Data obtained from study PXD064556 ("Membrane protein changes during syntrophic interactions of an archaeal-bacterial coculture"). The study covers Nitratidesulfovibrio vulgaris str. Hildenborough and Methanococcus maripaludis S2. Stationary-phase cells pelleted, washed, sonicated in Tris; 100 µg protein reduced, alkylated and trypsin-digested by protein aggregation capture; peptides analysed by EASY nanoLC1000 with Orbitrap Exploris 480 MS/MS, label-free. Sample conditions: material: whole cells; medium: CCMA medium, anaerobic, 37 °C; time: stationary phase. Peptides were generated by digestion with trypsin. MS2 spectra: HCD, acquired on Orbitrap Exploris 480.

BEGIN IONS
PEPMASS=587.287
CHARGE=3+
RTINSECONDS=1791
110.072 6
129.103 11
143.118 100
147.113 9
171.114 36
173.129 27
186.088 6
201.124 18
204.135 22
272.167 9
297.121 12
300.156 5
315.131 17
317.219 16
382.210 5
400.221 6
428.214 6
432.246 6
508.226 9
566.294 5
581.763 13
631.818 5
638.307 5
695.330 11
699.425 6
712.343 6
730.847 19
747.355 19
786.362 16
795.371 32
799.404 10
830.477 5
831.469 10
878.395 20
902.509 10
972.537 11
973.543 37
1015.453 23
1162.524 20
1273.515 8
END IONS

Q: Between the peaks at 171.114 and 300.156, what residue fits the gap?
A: The peaks are 129.042 apart, matching glutamate (E) with residue mass 129.043.

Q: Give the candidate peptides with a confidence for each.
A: AVEANIFHMGEEDLGK
How sure: 99%

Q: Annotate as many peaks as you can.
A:
  110.072 immonium H
  129.103 y1-H2O
  143.118 a2
  147.113 y1
  171.114 b2
  186.088 internal AN
  204.135 y2
  297.121 internal EAN-H2O
  300.156 b3
  315.131 internal EAN
  317.219 y3
  428.214 internal EANI
  432.246 y4
  508.226 y9²⁺
  581.763 y10²⁺
  638.307 y11²⁺
  695.330 y12²⁺
  730.847 y13²⁺
  747.355 y7
  786.362 y14-H2O²⁺
  795.371 y14²⁺
  878.395 y8
  1015.453 y9
  1162.524 y10